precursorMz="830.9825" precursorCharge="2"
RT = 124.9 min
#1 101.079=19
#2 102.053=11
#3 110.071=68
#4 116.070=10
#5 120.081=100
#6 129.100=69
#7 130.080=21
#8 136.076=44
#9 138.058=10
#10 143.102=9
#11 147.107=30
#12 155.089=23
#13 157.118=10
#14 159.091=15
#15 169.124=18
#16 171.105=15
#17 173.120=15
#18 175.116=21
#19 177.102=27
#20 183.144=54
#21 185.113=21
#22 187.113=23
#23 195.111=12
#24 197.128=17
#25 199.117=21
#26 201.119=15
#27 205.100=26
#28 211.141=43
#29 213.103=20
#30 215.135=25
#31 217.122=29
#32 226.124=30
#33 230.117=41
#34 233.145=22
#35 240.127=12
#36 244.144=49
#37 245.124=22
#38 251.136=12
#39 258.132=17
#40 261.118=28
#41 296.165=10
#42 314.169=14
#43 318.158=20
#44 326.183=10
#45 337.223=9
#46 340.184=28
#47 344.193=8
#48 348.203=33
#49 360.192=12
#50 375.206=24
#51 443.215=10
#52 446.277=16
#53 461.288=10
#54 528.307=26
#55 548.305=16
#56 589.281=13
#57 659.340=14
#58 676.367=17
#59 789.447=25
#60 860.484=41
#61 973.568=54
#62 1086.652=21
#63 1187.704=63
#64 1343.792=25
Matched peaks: 120.081: immonium F, 177.102: a2, 205.100: b2, 375.206: b4, 548.305: y5, 659.340: y6-NH3, 676.367: y6, 789.447: y7, 860.484: y8, 973.568: y9, 1086.652: y10, 1187.704: y11, 1343.792: y13
Leading candidate: GFLGVTILALQGDTKK - 0.99
Calculated monoisotopic mass: 1659.9560 Da
Error: -3.3 ppm
Matched intensity: 28%
Cleavages seen: 10 of 15
Neutral mass: 1659.950 Da
Order not fixed by the main ion series: G1-F2, G12-K16

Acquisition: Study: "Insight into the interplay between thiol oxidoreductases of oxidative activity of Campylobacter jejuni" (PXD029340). Organism of origin: Campylobacter jejuni subsp. jejuni 81116. Sample conditions: strain: 81116; genome: CP000814; material: cells; extract: periplasmic proteins (osmotic shock, TCA precipitation); medium: BHI with 5% fetal bovine serum; time: 16-18 h; setting: microaerobic, 37 °C. The peptides result from digestion with trypsin. Source instrument: Q Exactive.